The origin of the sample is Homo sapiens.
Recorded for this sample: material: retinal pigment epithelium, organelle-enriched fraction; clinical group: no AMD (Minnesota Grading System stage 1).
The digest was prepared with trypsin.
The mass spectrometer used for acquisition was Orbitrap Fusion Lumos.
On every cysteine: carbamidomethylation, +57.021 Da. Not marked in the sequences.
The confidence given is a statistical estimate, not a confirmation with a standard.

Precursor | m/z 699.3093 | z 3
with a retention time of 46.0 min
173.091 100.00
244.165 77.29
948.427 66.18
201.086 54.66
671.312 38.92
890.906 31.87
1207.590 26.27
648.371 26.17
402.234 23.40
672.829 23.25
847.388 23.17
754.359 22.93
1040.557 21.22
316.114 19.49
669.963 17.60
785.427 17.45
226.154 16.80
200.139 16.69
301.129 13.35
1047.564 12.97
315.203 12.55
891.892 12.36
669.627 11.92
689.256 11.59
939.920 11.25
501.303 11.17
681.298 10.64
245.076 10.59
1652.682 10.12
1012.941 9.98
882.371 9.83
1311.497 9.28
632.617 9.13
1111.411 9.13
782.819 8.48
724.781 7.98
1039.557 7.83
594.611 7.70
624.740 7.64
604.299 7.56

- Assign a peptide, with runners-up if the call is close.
  AEDSGEYHCVYHFVSAPK 0.99

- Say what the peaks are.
  a2 at 173.091, y2 at 244.165, y16 2+ at 948.427, b2 at 201.086, y15 2+ at 890.906, y10 at 1207.590, y6 at 648.371, y4 at 402.234, y11 2+ at 672.829, y14 2+ at 847.388, y12 2+ at 754.359, b3 at 316.114, y7 at 785.427, y2-H2O at 226.154, internal YH at 301.129, y9 at 1047.564, y3 at 315.203, y5 at 501.303, internal ED at 245.076, y17 2+ at 1012.941, b11 at 1311.497, y16 3+ at 632.617, b12 2+ at 724.781, y10 2+ at 604.299